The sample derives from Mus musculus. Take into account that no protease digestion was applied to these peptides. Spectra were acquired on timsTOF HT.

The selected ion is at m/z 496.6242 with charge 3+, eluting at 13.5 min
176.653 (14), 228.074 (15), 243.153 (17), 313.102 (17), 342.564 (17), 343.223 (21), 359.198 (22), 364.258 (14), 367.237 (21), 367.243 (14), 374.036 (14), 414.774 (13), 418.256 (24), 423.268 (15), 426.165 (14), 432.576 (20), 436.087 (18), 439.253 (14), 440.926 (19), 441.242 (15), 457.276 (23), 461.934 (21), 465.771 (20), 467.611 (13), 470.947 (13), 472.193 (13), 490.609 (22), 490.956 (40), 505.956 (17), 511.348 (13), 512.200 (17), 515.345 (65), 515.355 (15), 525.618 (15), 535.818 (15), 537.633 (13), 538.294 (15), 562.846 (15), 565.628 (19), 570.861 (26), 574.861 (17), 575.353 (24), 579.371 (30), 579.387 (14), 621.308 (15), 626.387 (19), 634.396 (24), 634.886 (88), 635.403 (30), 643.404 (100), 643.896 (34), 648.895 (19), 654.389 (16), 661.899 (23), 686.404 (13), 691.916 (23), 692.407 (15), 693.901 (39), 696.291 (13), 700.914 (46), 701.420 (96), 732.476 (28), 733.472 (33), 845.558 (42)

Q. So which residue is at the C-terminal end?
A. Threonine, written T.

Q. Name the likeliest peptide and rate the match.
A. SDQQALLSKRLKT
Probability: 0.99
Lower-ranked matches: n/a

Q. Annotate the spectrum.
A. 414.774 is y7-17^2, 467.611 is y12^3, 515.345 is y9^2, 570.861 is y10-17^2, 579.371 is y10^2, 634.396 is y11-18^2, 634.886 is y11-17^2, 643.404 is y11^2, 691.916 is y12-18^2, 692.407 is y12-17^2, 700.914 is y12^2, 732.476 is y6, 845.558 is y7